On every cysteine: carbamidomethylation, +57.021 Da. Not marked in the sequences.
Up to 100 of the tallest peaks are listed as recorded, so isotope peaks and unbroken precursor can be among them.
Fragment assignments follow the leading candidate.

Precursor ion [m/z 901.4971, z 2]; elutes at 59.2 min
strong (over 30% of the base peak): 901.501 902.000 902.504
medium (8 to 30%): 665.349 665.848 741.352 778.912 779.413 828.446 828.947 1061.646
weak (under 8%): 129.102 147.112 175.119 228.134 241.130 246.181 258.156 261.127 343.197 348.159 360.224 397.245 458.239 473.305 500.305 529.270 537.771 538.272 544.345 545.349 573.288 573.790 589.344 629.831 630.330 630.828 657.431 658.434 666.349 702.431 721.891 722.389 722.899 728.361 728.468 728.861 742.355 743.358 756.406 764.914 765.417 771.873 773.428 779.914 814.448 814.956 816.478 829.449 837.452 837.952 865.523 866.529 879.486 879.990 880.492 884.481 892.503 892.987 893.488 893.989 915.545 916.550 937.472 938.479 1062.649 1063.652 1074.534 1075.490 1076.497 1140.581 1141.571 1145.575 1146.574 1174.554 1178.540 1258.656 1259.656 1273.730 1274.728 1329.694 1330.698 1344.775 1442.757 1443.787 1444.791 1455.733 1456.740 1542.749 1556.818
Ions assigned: 129.102 [y1-H2O] | 147.112 [y1] | 228.134 [internal LN] | 241.130 [b2-NH3] | 246.181 [y2] | 258.156 [b2] | 343.197 [y3-NH3] | 360.224 [y3] | 458.239 [b4] | 473.305 [y4] | 529.270 [b5] | 537.771 [b10++] | 538.272 [b10++ isotope] | 544.345 [y5] | 545.349 [y5 isotope] | 573.288 [b11++] | 573.790 [b11++ isotope] | 589.344 [internal PVHALA] | 629.831 [b12++] | 630.330 [b12++ isotope] | 630.828 [b12++ 2nd isotope] | 657.431 [y6] | 658.434 [y6 isotope] | 665.349 [b13++] | 665.848 [b13++ isotope] | 666.349 [b13++ 2nd isotope] | 721.891 [b14++] | 722.389 [b14++ isotope] | 728.468 [y7] | 741.352 [b7] | 742.355 [b7 isotope] | 743.358 [b7 2nd isotope] | 778.912 [b15++] | 779.413 [b15++ isotope] | 779.914 [b15++ 2nd isotope] | 828.446 [b16++] | 828.947 [b16++ isotope] | 829.449 [b16++ 2nd isotope] | 865.523 [y8] | 866.529 [y8 isotope] | 892.503 [prec-H2O++] | 892.987 [prec-NH3++] | 893.488 [prec-NH3++ isotope] | 893.989 [prec-NH3++ 2nd isotope] | 901.501 [prec++] | 902.000 [prec++ isotope] | 902.504 [prec++ 2nd isotope] | 937.472 [b9] | 938.479 [b9 isotope] | 1061.646 [y10] | 1062.649 [y10 isotope] | 1063.652 [y10 2nd isotope] | 1074.534 [b10] | 1145.575 [b11] | 1146.574 [b11 isotope] | 1258.656 [b12] | 1259.656 [b12 isotope] | 1273.730 [y12] | 1274.728 [y12 isotope] | 1329.694 [b13] | 1330.698 [b13 isotope] | 1344.775 [y13] | 1556.818 [b15]
Suggested sequence: TRAQ(deam)APDPVHALALNVK
Confidence: 0.98
Monoisotopic mass: 1800.9846 Da
Precursor error: -2.8 ppm
Explained intensity: 92%
Neutral mass: 1800.980 Da
Stretches of unproven order: T1-R2, A3-Q4, P6-D7, P8-V9

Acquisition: The sample is from Methylocystis hydrogenophila. The sample: strain: SC2; material: cells. Protease for the digest: trypsin. Instrument of acquisition: Q Exactive.